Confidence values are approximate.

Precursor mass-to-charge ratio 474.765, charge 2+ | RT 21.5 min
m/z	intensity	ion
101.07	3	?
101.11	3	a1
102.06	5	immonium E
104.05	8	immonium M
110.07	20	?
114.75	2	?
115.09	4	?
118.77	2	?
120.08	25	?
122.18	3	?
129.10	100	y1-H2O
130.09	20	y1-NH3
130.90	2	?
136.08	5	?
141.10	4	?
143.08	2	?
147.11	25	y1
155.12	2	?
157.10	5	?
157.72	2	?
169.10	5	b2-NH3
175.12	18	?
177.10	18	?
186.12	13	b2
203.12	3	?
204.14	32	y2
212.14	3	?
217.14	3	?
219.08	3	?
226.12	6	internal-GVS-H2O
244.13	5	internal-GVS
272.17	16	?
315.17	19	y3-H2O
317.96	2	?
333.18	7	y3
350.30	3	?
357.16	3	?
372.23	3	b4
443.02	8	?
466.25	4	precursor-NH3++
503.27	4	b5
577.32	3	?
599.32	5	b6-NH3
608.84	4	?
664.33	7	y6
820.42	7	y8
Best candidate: KGVSMIEGK (0.99)
Calculated monoisotopic mass: 947.5110 Da
Bonds covered: 8 of 8
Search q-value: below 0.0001

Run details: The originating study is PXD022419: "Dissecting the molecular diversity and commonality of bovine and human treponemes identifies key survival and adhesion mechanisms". Sample details: material: cell pellet. Protein cleavage by trypsin. Mass spectrometer: Q Exactive.